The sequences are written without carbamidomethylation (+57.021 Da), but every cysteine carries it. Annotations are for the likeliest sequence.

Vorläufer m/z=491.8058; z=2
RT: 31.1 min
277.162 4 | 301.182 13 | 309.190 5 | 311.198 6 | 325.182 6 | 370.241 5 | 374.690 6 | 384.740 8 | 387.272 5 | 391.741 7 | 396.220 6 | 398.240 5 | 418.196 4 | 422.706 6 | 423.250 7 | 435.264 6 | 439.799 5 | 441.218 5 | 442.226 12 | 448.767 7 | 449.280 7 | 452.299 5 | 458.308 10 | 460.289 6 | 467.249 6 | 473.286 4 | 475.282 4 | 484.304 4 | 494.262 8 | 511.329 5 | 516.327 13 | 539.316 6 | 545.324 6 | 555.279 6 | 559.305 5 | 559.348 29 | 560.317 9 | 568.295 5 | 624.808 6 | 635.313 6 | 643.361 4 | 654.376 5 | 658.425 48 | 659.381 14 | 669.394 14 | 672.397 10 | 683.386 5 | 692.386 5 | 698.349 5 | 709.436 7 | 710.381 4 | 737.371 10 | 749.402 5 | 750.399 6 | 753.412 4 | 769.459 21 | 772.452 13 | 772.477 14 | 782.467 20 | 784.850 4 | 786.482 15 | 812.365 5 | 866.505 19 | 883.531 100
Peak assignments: 387.27 = y3 | 458.31 = y4 | 559.35 = y5 | 658.43 = y6 | 786.48 = y7 | 883.53 = y8 | 325.18 = b3 | 370.24 = y3-NH3 | 769.46 = y7-NH3 | 384.74 = y7-H2O(2+) | 866.51 = y8-NH3
What it could be:
  VPQVTAVLR | 0.99
Elemental formula: C44H79N13O12 | Error: -0.1 ppm | Share of listed intensity explained: 42% | Protein match: Uncharacterized protein (CCNA_02986, A0A0H3CB51) | Species: Caulobacter vibrioides | Termini: one end was not made by the enzyme | Stretches of unproven order: V7-R9

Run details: The analysed material came from Caulobacter vibrioides NA1000. Recorded for this sample: strain: NA1000; medium: PYE. The enzyme used for digestion was trypsin. Mass spectrometer: timsTOF Pro.